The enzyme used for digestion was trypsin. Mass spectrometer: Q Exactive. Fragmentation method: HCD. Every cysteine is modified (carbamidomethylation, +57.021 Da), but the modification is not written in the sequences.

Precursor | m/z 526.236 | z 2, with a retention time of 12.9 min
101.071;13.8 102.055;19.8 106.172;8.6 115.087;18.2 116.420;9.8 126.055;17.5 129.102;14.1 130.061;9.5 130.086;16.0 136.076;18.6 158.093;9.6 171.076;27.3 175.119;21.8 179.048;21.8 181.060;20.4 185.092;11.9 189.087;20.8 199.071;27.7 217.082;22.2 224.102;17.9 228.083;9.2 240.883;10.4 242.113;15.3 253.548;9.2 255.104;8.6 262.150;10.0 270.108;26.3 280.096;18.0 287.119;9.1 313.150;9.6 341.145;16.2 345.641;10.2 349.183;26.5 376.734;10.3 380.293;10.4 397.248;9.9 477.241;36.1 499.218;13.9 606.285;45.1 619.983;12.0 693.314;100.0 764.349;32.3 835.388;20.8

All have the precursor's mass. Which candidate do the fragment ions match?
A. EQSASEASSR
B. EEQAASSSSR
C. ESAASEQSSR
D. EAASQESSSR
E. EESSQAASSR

Answer: C
Matches among the b and y ions: 3 for A, 3 for B, 9 for C, 4 for D and 3 for E.

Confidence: 0.99
Annotation:
| m/z | ion |
|---|---|
| 101.071 | Q immonium |
| 102.055 | a1 |
| 158.093 | y1-17 |
| 175.119 | y1 |
| 189.087 | a2 |
| 199.071 | b2-18 |
| 217.082 | b2 |
| 262.150 | y2 |
| 270.108 | b3-18 |
| 341.145 | b4-18 |
| 349.183 | y3 |
| 477.241 | y4 |
| 606.285 | y5 |
| 693.314 | y6 |
| 764.349 | y7 |
| 835.388 | y8 |